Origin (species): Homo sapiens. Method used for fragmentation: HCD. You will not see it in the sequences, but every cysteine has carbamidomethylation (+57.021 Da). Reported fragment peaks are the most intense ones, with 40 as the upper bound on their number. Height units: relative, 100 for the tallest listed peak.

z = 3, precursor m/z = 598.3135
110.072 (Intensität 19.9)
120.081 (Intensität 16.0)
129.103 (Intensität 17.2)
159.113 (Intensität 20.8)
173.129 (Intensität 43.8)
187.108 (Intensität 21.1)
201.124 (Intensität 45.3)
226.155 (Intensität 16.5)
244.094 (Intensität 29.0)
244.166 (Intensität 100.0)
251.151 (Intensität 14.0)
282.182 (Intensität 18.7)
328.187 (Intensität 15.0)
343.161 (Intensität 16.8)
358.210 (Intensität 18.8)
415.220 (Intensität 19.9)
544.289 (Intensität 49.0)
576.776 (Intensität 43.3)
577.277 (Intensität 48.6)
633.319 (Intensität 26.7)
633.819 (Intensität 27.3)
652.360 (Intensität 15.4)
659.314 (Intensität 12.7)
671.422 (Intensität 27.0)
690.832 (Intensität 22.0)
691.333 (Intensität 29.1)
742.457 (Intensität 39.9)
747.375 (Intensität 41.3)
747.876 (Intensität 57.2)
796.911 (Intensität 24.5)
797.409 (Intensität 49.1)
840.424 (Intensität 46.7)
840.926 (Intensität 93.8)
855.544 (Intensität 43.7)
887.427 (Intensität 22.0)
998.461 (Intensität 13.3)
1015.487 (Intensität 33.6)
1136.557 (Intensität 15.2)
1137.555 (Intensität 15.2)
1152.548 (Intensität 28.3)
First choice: ISVLDIHQDLDWNPK
Reliability: very strong, 99%
Mods: none; Formula: C81H125N21O25; Precursor mass error: +1.7 ppm; Intensity explained: 81%; Bonds covered: 12 of 14; Protein's organism: Homo sapiens; Neutral mass: 1791.919 Da; Residues whose order the peaks leave open: D9-L10, P14-K15
Labelled peaks: 244.166: y2, 358.210: y3, 544.289: y4, 659.314: y5, 887.427: y7, 1015.487: y8, 1152.548: y9, 576.776: y9 2+, 633.319: y10 2+, 690.832: y11 2+, 747.375: y12 2+, 796.911: y13 2+, 840.424: y14 2+, 201.124: b2, 129.103: y1-H2O, 226.155: y2-H2O, 998.461: y8-NH3, 282.182: b3-H2O, 173.129: a2, 159.113: int SV-CO, 187.108: int SV, 244.094: int QD, 251.151: int IH, 328.187: int VLD, 415.220: int SVLD, 110.072: imm. H, 577.277: y9 2+ isotope, 633.819: y10 2+ isotope, 691.333: y11 2+ isotope, 747.876: y12 2+ isotope, 840.926: y14 2+ isotope